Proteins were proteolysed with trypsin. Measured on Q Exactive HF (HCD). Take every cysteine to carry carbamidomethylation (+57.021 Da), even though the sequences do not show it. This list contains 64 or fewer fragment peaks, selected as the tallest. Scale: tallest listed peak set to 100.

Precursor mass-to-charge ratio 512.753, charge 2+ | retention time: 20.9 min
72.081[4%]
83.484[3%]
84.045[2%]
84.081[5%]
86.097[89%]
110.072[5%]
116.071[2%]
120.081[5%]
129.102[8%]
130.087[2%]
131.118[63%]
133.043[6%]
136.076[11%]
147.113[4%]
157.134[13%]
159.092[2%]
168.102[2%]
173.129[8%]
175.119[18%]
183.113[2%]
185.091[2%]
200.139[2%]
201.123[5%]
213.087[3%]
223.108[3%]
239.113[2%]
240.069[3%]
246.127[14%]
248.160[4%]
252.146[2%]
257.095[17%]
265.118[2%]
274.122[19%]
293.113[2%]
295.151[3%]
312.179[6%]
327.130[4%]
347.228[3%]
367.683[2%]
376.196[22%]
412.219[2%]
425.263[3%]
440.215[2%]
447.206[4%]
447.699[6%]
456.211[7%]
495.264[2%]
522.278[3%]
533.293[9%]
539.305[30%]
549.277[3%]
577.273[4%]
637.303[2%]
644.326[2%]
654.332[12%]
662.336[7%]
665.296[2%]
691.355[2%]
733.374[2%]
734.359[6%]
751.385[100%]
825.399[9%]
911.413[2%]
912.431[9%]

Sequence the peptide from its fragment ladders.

From precursor m/z 512.753 and charge 2+, the neutral mass comes to 1023.491 Da.

Series: y; read from: C-terminus; start: water plus a proton (19.018):
y1 175.119: +156.101 = R
y2 312.179: +137.060 = H
y3 425.263: +113.084 = L/I
y4 539.305: +114.042 = N
y5 654.332: +115.027 = D
y6 751.385: +97.053 = P
y7 911.413: +160.028 = C(+57.02)
Intact peptide (MH+) less the final y ion: 113.09 = L/I

Match: LCPDNLHR, calculated mass 1023.492 Da. Note that the steps do not separate L from I.

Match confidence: 99%
Peak labels: 86.097 (imm(L/I)), 110.072 (imm(H)), 133.043 (imm(C(cam))), 175.119 (y(1)), 185.091 (internal PD-CO), 213.087 (internal PD), 246.127 (a(2)), 274.122 (b(2)), 295.151 (y(2)-NH3), 312.179 (y(2)), 327.130 (internal PDN), 367.683 (y(6)-NH3(2+)), 376.196 (y(6)(2+)), 425.263 (y(3)), 440.215 (internal PDNL), 447.206 (y(7)-H2O(2+)), 447.699 (y(7)-NH3(2+)), 456.211 (y(7)(2+)), 522.278 (y(4)-NH3), 539.305 (y(4)), 577.273 (internal PDNLH), 637.303 (y(5)-NH3), 654.332 (y(5)), 733.374 (y(6)-H2O), 734.359 (y(6)-NH3), 751.385 (y(6)), 911.413 (y(7))